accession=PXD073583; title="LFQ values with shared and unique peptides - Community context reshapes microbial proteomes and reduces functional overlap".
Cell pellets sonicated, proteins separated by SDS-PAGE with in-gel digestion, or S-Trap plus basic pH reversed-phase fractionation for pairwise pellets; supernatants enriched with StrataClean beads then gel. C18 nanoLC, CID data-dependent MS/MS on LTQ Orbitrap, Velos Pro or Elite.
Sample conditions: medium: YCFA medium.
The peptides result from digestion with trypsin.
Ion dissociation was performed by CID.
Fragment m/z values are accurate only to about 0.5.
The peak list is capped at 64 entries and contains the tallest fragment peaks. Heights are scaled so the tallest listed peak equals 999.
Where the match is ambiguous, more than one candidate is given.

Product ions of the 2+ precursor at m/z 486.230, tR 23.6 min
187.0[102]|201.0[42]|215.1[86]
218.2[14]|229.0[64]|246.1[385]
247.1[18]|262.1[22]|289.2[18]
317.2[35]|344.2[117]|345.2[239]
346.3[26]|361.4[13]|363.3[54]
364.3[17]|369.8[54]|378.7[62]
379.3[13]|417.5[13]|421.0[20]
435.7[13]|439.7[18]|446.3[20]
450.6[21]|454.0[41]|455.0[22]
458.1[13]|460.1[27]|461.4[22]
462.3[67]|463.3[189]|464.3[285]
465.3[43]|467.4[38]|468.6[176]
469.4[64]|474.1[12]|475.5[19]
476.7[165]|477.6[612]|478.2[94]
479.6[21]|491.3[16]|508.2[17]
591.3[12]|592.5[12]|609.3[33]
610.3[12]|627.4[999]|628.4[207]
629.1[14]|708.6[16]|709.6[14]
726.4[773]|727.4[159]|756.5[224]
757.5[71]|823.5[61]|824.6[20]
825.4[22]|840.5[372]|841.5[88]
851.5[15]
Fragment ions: {"229.0": "b2-NH3", "246.1": "b2", "262.1": "y2", "317.2": "a3", "345.2": "b3", "363.3": "y3", "364.3": "y3 isotope", "464.3": "y4", "465.3": "y4 isotope", "477.6": "p-H2O++", "609.3": "b5", "627.4": "y5", "628.4": "y5 isotope", "726.4": "y6", "727.4": "y6 isotope", "823.5": "y7-NH3", "824.6": "y7-NH3 isotope", "825.4": "b7", "840.5": "y7", "841.5": "y7 isotope"}
Candidates:
* MNVYTTDK (confidence 0.99)
Calculated mass: 970.4430 Da
Share of listed intensity explained: 69%
Bond coverage: 7 of 7
Precursor neutral mass: 970.445 Da